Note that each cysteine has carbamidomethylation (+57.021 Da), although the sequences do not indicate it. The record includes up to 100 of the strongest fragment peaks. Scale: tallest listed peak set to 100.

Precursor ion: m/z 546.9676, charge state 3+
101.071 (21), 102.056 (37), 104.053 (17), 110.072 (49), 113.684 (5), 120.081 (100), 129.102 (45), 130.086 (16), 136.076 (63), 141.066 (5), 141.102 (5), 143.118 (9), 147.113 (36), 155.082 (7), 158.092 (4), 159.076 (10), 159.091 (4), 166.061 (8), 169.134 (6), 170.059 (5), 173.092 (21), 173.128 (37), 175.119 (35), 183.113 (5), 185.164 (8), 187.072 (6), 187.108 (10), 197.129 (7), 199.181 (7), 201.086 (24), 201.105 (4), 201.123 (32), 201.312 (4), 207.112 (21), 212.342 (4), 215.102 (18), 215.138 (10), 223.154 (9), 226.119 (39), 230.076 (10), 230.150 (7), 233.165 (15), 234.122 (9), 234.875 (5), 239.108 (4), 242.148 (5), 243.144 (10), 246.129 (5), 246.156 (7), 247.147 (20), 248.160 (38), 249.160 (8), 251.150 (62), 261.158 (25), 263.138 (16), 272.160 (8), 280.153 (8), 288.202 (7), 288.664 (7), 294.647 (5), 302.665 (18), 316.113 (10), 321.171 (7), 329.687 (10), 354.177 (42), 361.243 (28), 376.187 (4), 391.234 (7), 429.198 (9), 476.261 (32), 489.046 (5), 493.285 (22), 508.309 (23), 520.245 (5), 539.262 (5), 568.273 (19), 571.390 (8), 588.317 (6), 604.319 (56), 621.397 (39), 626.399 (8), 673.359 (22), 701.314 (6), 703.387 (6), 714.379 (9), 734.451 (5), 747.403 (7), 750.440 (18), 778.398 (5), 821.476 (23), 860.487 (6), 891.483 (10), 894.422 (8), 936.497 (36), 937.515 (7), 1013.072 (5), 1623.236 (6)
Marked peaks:
mz,ion
101.07,immonium Q
102.06,immonium E
110.07,immonium H
120.08,immonium F
129.10,y1-18
130.09,y1-17
147.11,y1
223.15,a2
230.15,y2-18
248.16,y2
251.15,b2
302.67,b5^2
316.11,int(DAE)
354.18,int(PQQ)
361.24,y3
429.20,int(DAEL)
476.26,b4
508.31,y4
568.27,int(PQQVD)
604.32,b5
621.40,y5
703.39,b6
750.44,y6
821.48,y7
936.50,y8
Match: LHPQQVDAELFLTK
Conf.: almost certain, 99%
Modifications: none
Precursor mass error: +2.0 ppm
Backbone bonds with an ion: 11 of 13
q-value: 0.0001
Species: Homo sapiens

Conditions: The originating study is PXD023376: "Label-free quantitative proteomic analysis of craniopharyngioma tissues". The sample was obtained from Homo sapiens. Conditions of this sample: material: tumor tissue; clinical group: papillary craniopharyngioma. Digested with trypsin. The mass spectrometer used was Q Exactive Plus, with HCD as the fragmentation method.